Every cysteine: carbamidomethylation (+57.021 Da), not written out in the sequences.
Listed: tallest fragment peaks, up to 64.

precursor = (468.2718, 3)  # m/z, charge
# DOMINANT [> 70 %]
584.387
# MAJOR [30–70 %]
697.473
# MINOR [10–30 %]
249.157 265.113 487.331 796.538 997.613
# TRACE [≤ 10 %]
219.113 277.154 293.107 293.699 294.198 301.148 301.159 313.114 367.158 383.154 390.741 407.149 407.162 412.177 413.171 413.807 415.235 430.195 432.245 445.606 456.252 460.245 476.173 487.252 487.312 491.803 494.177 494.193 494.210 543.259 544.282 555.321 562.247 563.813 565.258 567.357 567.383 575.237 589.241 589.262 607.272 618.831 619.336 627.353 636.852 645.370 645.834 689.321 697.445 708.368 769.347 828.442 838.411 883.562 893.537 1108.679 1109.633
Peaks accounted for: 249.157 (a2) | 277.154 (b2) | 301.148 (internal NSV) | 430.195 (internal ENSV) | 487.331 (y4) | 555.321 (y10-NH3++) | 567.357 (y5-NH3) | 584.387 (y5) | 589.262 (b5-H2O) | 607.272 (b5) | 636.852 (y11-NH3++) | 697.473 (y6) | 796.538 (y7) | 997.613 (y9) | 1109.633 (y10-NH3)
Peptide call: IYENSVLPALKR
Est. probability: 99%
Mods: none; Share of listed intensity explained: 57%; Backbone bonds with an ion: 6 of 11; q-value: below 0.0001; Observed mass: 1401.794 Da

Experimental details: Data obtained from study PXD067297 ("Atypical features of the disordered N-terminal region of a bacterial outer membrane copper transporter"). The sample was obtained from Caulobacter vibrioides NA1000. Recorded for this sample: strain: NA1000; medium: PYE. Digestion protease: trypsin. The spectra were recorded on timsTOF Pro.